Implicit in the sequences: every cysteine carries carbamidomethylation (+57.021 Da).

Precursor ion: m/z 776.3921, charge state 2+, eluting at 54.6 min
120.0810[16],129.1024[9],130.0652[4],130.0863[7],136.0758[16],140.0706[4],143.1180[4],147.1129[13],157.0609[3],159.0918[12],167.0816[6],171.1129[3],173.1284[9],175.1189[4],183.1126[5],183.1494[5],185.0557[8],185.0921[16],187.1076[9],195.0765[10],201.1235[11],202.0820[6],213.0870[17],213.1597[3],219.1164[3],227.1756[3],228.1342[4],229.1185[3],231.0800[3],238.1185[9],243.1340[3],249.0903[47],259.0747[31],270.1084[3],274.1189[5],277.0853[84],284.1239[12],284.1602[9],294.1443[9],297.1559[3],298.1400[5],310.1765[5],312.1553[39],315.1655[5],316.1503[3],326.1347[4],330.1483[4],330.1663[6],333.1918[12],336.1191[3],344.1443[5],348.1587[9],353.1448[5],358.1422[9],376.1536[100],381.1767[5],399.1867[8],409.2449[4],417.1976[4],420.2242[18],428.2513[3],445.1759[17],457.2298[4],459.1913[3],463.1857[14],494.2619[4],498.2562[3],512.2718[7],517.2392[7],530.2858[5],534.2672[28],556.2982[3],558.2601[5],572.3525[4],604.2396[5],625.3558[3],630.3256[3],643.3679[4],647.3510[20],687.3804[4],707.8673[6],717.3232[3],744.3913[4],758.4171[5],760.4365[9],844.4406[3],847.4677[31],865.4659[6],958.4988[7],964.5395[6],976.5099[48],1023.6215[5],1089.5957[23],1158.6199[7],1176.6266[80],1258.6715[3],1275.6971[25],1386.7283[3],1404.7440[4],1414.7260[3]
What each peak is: {"b3": 376.1536, "b2": 277.0853, "y10": 1176.6266, "y8": 976.5099, "a2": 249.0903, "b3-CH4SO": 312.1553, "b2-H2O": 259.0747, "y7": 847.4677, "y4": 534.2672, "y11": 1275.6971, "y9": 1089.5957, "y5": 647.3510, "y3": 420.2242, "b4-H2O": 445.1759, "b2-CH4SO": 213.0870, "b4": 463.1857, "y1": 147.1129, "y2": 333.1918, "imm(W)": 159.0918, "SI internal": 201.1235, "y6": 760.4365, "VS internal": 187.1076, "b3-H2O": 358.1422, "a3": 348.1587, "y1-H2O": 129.1024, "SI-CO internal": 173.1284, "b4-CH4SO": 399.1867, "b5-CH4SO": 512.2718, "y8-H2O": 958.4988, "y4-NH3": 517.2392, "y10-H2O": 1158.6199, "y1-NH3": 130.0863, "NS internal": 202.0820, "SIE internal": 330.1663, "EVS-H2O internal": 298.1400, "LNS internal": 315.1655, "SI-H2O internal": 183.1126, "b5-H2O": 558.2601, "SW internal": 274.1189, "y12": 1404.7440, "precursor-CH4SO^2": 744.3913, "SIES internal": 417.1976, "LN internal": 228.1342, "LL internal": 227.1756, "IE internal": 243.1340, "y11-NH3": 1258.6715, "SLLN internal": 428.2513, "LNS-H2O internal": 297.1559, "y5-NH3": 630.3256, "y12-H2O": 1386.7283, "EVS internal": 316.1503, "EV internal": 229.1185}
Candidate: M[+15.9949]EVSIESLLNSWK
Confidence: very strong
Other candidates: none
PTMs: oxidation on M1
Backbone bonds with an ion: 12 of 12
Organism: Coprothermobacter proteolyticus
Neutral mass: 1550.770 Da
Residues whose order the peaks leave open: none

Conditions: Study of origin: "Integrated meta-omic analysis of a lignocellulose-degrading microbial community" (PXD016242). Experimental condition: organism: SEM1b microbial consortium (Ruminiclostridium thermocellum, Coprothermobacter proteolyticus, Methanothermobacter thermautotrophicus and others); material: cells from culture; medium: spruce cellulose medium; time: 38 h. Proteins were proteolysed with trypsin. Setup: Q Exactive, HCD.